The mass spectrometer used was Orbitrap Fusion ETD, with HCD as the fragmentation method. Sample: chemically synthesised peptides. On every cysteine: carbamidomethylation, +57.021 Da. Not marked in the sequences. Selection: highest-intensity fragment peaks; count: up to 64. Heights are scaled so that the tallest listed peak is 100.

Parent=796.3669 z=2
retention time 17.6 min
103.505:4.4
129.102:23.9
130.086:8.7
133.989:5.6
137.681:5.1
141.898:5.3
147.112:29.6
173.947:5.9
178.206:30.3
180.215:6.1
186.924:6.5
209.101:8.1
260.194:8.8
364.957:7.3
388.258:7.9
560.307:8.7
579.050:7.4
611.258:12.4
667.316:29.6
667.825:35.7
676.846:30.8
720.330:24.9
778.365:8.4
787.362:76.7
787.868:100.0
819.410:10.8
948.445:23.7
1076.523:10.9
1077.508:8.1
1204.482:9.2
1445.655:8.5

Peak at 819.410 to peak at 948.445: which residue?
Gap 129.035: glutamate (E), residue mass 129.043.

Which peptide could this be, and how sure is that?
EEAGEKEVCGDQIK
Probability: 0.99

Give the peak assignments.
y1-H2O = 129.102, y1-NH3 = 130.086, y1 = 147.112, y2 = 260.194, y3 = 388.258, y5 = 560.307, y12^2 = 667.316, y12^2+i = 667.825, y6 = 720.330, prec-H2O^2 = 787.362, prec-NH3^2 = 787.868, y7 = 819.410, y8 = 948.445, y9 = 1076.523, b11 = 1204.482, b13 = 1445.655

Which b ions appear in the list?
b11 and b13.